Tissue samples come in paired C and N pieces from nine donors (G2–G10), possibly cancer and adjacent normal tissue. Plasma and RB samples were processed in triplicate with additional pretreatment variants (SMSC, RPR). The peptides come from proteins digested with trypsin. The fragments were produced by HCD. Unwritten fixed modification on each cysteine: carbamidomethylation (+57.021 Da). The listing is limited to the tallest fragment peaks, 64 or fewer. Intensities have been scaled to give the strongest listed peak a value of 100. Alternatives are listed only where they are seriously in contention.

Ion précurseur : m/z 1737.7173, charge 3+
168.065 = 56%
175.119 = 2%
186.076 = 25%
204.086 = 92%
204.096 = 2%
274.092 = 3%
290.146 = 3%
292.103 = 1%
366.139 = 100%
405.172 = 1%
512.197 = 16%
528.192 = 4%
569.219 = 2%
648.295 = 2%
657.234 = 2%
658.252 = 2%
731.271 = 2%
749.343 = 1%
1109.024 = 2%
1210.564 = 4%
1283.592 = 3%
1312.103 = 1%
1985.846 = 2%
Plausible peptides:
#1 SLGSGGSVSQLFSN(HexNAc7Hex7Fuc1NeuAc1)FTGSVDDR picked at isotope +1 (0.90)
PTMs: an N-glycan of composition HexNAc7Hex7Fuc1NeuAc1 on N14 | Chemical formula: C208H333N35O118 | Calculated mass: 5209.1133 Da | Bond coverage: 5 of 21 | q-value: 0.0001 | Measured neutral mass: 5210.130 Da (M+1 peak) | Order taken from the database: S1-F15, G17-V19
Identified fragments: ox HexNAc-2H2O at 168.065, y1 at 175.119, ox HexNAc-H2O at 186.076, ox HexNAc at 204.086, ox NeuAc-H2O at 274.092, y2 at 290.146, ox NeuAc at 292.103, ox HexHexNAc at 366.139, y3 at 405.172, ox HexHexNAcFuc at 512.197, ox Hex2HexNAc at 528.192, y6 at 648.295, ox HexHexNAcNeuAc at 657.234, y7 at 749.343, Y0^2+ at 1109.024, Y1^2+ at 1210.564, Y1+Fuc^2+ at 1283.592, Y2^2+ at 1312.103